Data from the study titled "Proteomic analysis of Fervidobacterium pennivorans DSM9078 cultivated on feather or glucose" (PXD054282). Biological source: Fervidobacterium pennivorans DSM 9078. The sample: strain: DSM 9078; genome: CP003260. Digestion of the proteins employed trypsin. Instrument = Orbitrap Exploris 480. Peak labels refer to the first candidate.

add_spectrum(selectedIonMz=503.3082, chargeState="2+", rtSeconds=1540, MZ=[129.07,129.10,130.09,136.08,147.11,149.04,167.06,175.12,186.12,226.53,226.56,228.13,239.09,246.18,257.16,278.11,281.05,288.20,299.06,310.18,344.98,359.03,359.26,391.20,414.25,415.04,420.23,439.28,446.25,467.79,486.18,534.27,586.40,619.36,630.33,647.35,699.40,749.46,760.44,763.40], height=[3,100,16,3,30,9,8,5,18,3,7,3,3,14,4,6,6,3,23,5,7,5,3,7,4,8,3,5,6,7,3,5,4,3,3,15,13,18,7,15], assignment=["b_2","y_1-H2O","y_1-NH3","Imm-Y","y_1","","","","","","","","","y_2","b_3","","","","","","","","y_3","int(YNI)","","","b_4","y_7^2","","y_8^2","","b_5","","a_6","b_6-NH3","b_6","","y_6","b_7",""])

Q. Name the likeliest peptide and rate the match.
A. AGKYNIIVK [very high]

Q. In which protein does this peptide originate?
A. Fibronectin type-III domain-containing protein (Ferpe_1845, H9UEF3), residues 129 to 137.

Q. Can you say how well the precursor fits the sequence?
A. From the calculated m/z, 503.3082, an error of 0.0 ppm follows.

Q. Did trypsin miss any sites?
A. Uncut after K3; total 1.

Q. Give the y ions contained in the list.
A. y1, y2, y3, y6, y7 and y8.